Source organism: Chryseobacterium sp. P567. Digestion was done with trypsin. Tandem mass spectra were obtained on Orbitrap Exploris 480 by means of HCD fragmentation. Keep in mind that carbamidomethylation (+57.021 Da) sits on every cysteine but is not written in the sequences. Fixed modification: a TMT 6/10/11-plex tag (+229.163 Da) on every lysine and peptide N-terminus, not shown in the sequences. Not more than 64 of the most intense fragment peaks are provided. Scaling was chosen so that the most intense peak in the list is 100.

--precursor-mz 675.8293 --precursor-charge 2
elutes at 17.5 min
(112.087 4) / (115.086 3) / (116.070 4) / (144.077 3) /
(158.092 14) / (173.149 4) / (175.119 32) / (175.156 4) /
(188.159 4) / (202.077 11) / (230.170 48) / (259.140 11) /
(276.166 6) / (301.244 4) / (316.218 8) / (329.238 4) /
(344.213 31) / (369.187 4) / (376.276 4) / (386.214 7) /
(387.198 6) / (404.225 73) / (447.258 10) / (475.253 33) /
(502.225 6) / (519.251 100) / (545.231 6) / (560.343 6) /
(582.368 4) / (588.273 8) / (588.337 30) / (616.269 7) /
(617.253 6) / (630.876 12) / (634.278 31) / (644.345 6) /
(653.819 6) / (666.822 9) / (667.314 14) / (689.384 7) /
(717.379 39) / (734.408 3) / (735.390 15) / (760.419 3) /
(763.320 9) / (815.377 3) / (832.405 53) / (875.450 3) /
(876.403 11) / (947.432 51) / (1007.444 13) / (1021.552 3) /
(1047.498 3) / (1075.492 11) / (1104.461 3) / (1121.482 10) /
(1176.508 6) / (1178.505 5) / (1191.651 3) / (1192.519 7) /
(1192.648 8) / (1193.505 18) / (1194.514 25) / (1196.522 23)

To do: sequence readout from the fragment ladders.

The neutral mass is 1349.644 Da for the 2+ precursor at m/z 675.8293.

y ladder from the C-terminus, baseline water + proton = 19.018:
y1 175.119: +156.101 = R
y2 276.166: +101.047 = T
y3 404.225: +128.059 = Q
y4 519.251: +115.026 = D
y5 634.278: +115.027 = a gap consistent with D
y6 763.320: +129.042 = E
y7 876.403: +113.083 = L/I
y8 1007.444: +131.041 = M
Last y ion to MH+: 343.21 = N with the terminal +229.16

From a start of one proton (1.007), the b ions read from the N-terminal end:
b1 344.213: +343.206 = N with the terminal +229.16
b2 475.253: +131.040 = M
b3 588.337: +113.084 = L/I
b4 717.379: +129.042 = E
b5 832.405: +115.026 = a gap consistent with D
b6 947.432: +115.027 = D
b7 1075.492: +128.060 = Q
Difference between MH+ less water and the last b ion: 257.15 = a gap, perhaps R + T

Reading, N- to C-terminus: NMLE<gap 115.026>DQTR (unresolved stretches are given as masses). Read L as L or I.

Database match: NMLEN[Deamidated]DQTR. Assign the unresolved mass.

Gap 115.026 -> N[Deamidated] (115.027)
Total: 1349.645 Da calculated, 1349.644 Da from the precursor.

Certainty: 99%
Assignments:
- y1 +R, 175.12
- y2 +T, 276.17
- y3 +Q, 404.23
- y4 +D, 519.25
- y5 +N[Deamidated], 634.28
- y6 +E, 763.32
- y7 +L, 876.40
- y8 +M, 1007.44
- b1 +N, 344.21
- b2 +M, 475.25
- b3 +L, 588.34
- b4 +E, 717.38
- b5 +N[Deamidated], 832.41
- b6 +D, 947.43
- b7 +Q, 1075.49
- y1-17, 158.09
- y2-17, 259.14
- y3-18, 386.21
- y3-17, 387.20
- y4-17, 502.23
- y5-18, 616.27
- y5-17, 617.25
- b5-17, 815.38
- a1, 316.22
- a2, 447.26
- a3, 560.34
- a4, 689.38
- a7, 1047.50
- precursor-18(2+), 666.82
- precursor-17(2+), 667.31
- imm R-17, 112.09
- cleaved tag, 230.17